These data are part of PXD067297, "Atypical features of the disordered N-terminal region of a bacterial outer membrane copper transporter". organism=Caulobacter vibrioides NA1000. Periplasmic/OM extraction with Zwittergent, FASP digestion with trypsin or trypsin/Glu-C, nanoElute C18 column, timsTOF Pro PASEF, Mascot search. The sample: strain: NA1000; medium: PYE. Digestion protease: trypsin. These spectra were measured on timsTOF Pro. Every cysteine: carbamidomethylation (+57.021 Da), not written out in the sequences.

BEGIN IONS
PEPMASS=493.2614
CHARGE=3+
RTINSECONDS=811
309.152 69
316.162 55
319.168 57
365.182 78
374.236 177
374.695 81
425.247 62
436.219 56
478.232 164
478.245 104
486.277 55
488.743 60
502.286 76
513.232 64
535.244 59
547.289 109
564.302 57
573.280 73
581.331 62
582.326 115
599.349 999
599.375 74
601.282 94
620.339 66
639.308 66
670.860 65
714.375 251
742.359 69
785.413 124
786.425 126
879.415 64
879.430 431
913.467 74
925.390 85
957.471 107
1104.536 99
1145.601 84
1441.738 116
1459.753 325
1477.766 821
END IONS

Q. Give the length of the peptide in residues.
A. Peptide length = 14 residues.

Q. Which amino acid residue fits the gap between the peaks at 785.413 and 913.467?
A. Gap: 128.054 | Match: glutamine (Q) | Residue mass: 128.059

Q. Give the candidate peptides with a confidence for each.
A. HTKPTQADPQGGIK [0.99]

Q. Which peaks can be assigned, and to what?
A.
| m/z | ion |
|---|---|
| 374.236 | y4+ |
| 599.349 | y6+ |
| 714.375 | y7+ |
| 785.413 | y8+ |
| 913.467 | y9+ |
| 620.339 | y12++ |
| 670.860 | y13++ |
| 879.430 | b8+ |
| 488.743 | b9++ |
| 1104.536 | b10+ |
| 582.326 | y6-NH3+ |
| 547.289 | b5-H2O+ |
| 601.282 | b12-NH3++ |
| 1477.766 | p+ |
| 513.232 | internal-PTQAD |

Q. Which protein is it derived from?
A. Large ribosomal subunit protein uL24 (rplX, B8H4E5), residues 46 to 59.